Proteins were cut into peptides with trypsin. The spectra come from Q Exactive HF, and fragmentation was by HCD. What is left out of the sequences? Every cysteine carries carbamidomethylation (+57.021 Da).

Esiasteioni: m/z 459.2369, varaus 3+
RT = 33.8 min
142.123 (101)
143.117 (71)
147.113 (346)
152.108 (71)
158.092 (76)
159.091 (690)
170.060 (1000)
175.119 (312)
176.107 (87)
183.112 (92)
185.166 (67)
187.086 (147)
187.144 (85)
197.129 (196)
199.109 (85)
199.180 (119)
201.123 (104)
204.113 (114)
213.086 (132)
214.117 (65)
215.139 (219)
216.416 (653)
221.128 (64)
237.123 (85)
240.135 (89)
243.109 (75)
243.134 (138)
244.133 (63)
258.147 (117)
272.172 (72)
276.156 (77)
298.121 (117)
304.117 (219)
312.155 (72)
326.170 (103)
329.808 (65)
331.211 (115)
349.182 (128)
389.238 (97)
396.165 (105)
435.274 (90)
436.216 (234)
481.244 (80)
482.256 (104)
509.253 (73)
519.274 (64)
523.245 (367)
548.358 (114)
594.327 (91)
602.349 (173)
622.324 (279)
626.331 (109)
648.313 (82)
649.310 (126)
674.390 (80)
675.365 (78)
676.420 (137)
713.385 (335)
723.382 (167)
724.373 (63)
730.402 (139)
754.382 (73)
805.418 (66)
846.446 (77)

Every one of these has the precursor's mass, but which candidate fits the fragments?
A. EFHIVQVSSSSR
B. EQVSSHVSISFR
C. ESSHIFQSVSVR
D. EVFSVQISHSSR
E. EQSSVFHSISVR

A
The matched b and y ions number 7 for A, 1 for B, 3 for C, 2 for D and 1 for E.

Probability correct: 99%
Explained peaks: y1-NH3 (158.092); y1 (175.119); y3 (349.182); b3-H2O (396.165); y4 (436.216); b4-H2O (509.253); y5 (523.245); y6 (622.324); b5 (626.331); b6 (754.382)